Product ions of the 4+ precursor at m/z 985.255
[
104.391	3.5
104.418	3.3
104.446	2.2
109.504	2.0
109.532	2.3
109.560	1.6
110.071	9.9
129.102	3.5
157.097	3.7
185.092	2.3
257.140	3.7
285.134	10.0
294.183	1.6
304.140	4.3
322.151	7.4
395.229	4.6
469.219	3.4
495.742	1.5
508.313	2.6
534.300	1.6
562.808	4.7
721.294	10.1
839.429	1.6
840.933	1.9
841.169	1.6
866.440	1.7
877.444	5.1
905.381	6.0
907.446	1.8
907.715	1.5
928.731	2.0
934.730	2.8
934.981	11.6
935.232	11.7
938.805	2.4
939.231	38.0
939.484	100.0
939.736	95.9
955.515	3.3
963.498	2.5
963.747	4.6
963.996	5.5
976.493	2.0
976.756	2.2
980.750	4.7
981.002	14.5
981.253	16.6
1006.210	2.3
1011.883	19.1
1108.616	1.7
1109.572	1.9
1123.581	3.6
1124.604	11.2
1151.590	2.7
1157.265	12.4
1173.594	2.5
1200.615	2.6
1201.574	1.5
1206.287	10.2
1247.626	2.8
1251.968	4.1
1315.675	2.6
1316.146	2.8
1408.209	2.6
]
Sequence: SPHFTGYDLRPELTPTRVNVSSMLDGPGNYKITFK, 90%
Molecular formula: C177H273N47O53S | Monoisotopic mass: 3936.9833 Da | Explained intensity: 78%
Fragment annotation: {"immonium H": 110.071, "y1-H2O+": 129.102, "a2+": 157.097, "b2+": 185.092, "y2+": 294.183, "b3-H2O+": 304.140, "b3+": 322.151, "y3+": 395.229, "b4+": 469.219, "y4+": 508.313, "y9++": 534.300, "y10++": 562.808, "b8+": 905.381, "b25+++": 938.805, "y33++++": 939.231, "y33++++ isotope": 939.484, "y33++++ 2nd isotope": 939.736, "y34++++": 963.498, "y34++++ isotope": 963.747, "y34++++ 2nd isotope": 963.996, "b17-NH3++": 976.493, "parent-H2O++++": 980.750, "parent-NH3++++": 981.002, "parent-NH3++++ isotope": 981.253, "y27+++": 1011.883, "y30+++": 1123.581, "y10+": 1124.604, "y31+++": 1157.265, "y32+++": 1206.287, "y33+++": 1251.968}

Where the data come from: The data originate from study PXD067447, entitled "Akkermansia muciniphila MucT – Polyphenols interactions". Sample: Akkermansia muciniphila ATCC BAA-835. Conditions of this sample: strain: MucT (ATCC BAA-835); material: cells; medium: basal medium; treatment: vehicle control; time: 12 h. Cleavage enzyme: trypsin. Instrument = Orbitrap Exploris 480; fragmentation = HCD.